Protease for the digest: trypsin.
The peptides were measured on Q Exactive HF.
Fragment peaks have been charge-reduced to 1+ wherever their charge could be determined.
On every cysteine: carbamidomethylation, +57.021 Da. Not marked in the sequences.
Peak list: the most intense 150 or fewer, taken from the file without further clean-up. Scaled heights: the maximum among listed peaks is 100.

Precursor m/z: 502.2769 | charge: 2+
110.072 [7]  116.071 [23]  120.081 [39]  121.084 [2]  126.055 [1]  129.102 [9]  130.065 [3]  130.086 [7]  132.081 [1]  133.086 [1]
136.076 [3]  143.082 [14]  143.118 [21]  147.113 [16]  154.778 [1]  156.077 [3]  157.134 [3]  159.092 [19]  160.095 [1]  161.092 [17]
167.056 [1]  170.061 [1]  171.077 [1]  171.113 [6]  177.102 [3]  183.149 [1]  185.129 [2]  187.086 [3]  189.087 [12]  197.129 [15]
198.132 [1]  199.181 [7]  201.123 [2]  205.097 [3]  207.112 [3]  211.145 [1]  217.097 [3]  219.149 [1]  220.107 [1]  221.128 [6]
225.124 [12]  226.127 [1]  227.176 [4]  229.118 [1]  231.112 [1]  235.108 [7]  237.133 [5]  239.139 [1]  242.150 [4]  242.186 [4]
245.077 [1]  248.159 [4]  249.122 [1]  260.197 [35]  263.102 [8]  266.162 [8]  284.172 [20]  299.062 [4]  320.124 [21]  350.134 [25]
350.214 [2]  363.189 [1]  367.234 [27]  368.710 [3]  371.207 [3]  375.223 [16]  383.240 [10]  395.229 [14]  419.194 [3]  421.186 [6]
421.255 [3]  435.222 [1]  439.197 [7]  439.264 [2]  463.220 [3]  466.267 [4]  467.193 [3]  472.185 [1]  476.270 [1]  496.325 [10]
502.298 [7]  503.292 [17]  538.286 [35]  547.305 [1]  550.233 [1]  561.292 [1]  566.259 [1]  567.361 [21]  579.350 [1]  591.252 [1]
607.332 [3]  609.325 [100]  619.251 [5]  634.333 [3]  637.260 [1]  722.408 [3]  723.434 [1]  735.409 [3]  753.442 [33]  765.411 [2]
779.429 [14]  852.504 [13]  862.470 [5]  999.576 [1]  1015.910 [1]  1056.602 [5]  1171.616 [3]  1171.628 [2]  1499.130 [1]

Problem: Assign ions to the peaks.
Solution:
| m/z | ion |
|---|---|
| 129.102 | y1-H2O+ |
| 130.086 | y1-NH3+ |
| 136.076 | imm Y |
| 147.113 | y1+ |
| 197.129 | a2+ |
| 198.132 | a2+ isotope |
| 207.112 | b2-H2O+ |
| 225.124 | b2+ |
| 226.127 | b2+ isotope |
| 242.150 | int. GLA |
| 242.186 | y2-H2O+ |
| 260.197 | y2+ |
| 350.134 | int. AYD |
| 367.234 | a4+ |
| 375.223 | y3+ |
| 395.229 | b4+ |
| 463.220 | int. LAYD |
| 466.267 | b5+ |
| 538.286 | y4+ |
| 609.325 | y5+ |
| 722.408 | y6+ |
| 779.429 | y7+ |

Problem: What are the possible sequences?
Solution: {"(-17.03)-QLGLAYDLK": "high"}

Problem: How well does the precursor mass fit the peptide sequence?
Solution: Theoretical m/z = 502.2766, thus error = +0.6 ppm.

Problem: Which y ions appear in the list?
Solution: y1, y2, y3, y4, y5, y6 and y7.

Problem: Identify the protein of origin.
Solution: Acyl-CoA desaturase (SMACR_01733, A0A8S9A0Z2), residues 307 to 315.

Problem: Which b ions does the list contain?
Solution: b2, b4 and b5.